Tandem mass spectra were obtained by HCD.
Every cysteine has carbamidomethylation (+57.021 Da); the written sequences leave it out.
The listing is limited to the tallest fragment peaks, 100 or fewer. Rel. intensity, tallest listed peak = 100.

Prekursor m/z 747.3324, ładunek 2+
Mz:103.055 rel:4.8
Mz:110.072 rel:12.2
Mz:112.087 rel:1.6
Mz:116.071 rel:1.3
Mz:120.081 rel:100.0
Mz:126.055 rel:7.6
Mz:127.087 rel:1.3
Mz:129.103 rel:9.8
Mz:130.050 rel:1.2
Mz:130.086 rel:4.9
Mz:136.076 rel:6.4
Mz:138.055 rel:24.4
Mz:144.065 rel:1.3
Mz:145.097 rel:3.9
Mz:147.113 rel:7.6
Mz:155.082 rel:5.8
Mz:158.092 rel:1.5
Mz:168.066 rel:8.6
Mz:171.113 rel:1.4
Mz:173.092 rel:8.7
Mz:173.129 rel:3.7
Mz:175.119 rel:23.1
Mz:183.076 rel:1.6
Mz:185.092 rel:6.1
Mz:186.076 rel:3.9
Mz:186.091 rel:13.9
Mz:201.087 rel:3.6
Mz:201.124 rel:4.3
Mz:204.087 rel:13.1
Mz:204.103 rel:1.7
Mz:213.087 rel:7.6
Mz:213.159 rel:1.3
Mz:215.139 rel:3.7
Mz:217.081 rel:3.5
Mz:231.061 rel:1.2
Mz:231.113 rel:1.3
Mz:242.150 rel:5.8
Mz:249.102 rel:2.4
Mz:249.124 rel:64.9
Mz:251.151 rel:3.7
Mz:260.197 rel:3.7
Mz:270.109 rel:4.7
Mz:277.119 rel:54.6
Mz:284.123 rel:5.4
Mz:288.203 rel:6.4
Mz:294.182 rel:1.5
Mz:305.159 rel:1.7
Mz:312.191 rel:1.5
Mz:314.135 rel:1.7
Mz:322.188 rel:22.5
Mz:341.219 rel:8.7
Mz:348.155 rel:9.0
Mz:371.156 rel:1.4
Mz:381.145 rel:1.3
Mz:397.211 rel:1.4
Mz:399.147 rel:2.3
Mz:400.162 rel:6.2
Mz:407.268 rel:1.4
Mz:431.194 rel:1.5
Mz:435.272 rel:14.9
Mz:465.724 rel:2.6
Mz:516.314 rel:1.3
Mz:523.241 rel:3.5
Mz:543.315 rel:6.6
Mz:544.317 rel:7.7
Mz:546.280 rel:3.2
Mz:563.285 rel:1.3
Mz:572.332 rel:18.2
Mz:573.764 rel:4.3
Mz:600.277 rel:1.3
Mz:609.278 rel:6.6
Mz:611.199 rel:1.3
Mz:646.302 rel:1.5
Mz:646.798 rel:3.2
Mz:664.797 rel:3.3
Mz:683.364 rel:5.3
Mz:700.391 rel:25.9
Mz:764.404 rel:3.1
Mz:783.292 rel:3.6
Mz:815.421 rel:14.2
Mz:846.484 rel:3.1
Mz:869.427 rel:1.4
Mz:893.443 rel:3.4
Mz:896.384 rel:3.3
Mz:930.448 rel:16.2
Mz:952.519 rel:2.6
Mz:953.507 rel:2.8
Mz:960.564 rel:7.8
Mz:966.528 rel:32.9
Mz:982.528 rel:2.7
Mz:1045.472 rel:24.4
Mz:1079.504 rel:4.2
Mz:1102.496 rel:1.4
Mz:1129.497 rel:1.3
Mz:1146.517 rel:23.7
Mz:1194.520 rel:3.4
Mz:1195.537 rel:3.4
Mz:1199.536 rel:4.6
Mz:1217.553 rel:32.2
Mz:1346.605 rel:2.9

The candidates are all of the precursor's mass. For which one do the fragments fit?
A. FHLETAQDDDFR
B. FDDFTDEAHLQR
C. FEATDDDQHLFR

Answer C: FEATDDDQHLFR.

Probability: 90%
Ions assigned: 120.081 immonium F, 249.124 a2, 277.119 b2, 1217.553 y10, 700.391 y5, 1045.472 y8, 1146.517 y9, 175.119 y1, 322.188 y2, 572.332 y4, 930.448 y7, 435.272 y3, 815.421 y6, 110.072 immonium H, 348.155 b3, 173.092 int. AT, 609.278 y10(2+), 155.082 int. AT-H2O, 683.364 y5-NH3, 1199.536 y10-H2O, 573.764 y9(2+), 145.097 int. AT-CO, 251.151 int. HL, 201.087 int. EA, 523.241 y8(2+), 217.081 int. TD, 664.797 y11-H2O(2+), 1346.605 y11, 465.724 y7(2+), 305.159 y2-NH3, 112.087 immonium R-NH3, 183.076 int. EA-H2O, 158.092 y1-NH3, 431.194 b4-H2O, 1129.497 y9-NH3, 600.277 y10-H2O(2+), 231.061 int. DD